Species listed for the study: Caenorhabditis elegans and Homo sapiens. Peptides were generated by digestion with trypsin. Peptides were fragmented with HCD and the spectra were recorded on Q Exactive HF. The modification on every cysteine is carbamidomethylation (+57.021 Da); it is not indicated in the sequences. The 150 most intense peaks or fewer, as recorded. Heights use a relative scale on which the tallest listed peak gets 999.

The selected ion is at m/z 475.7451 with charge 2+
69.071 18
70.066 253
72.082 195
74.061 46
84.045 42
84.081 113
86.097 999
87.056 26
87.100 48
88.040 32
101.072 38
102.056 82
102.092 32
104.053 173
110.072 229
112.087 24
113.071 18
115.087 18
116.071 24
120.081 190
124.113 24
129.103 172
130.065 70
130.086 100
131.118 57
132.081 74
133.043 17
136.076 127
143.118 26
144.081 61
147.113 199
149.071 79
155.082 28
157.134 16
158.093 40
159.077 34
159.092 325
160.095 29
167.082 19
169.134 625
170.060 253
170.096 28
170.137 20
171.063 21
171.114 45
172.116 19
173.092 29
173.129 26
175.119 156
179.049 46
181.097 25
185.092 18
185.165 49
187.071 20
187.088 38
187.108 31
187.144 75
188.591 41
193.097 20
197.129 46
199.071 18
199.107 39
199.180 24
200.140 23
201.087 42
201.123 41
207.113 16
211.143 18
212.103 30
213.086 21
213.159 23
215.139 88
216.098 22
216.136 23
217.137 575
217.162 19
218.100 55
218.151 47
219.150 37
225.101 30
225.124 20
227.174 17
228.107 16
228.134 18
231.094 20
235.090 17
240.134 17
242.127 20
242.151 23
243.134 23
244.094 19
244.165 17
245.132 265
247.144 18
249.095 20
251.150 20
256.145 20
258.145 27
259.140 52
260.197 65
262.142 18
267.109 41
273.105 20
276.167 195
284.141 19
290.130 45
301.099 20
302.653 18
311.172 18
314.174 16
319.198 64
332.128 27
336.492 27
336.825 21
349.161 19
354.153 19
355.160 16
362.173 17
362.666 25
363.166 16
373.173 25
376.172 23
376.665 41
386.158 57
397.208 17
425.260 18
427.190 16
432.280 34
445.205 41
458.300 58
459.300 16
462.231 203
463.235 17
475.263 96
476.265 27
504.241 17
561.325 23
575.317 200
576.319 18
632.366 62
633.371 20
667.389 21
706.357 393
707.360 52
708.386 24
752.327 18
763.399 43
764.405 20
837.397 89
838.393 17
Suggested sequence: LMMLGETR [secure, 99%]
Mods: none; Molecular formula: C39H71N11O12S2; Calculated monoisotopic mass: 949.4725 Da; Error: +3.3 ppm; Bonds covered: 6 of 7; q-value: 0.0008; Observed mass: 949.476 Da; Residues whose order the peaks leave open: G5-E6
Ions assigned: 175.12 is y1; 276.17 is y2; 462.23 is y4; 575.32 is y5; 706.36 is y6; 837.40 is y7; 245.13 is b2; 376.17 is b3; 158.09 is y1-NH3; 259.14 is y2-NH3; 445.21 is y4-NH3; 217.14 is a2; 74.06 is imm(T); 84.05 is imm(E-H2O); 86.10 is imm(L/I); 102.06 is imm(E); 104.05 is imm(M); 112.09 is imm(R-NH3); 87.10 is imm(L/I) isotope; 463.24 is y4 isotope; 576.32 is y5 isotope; 707.36 is y6 isotope; 838.39 is y7 isotope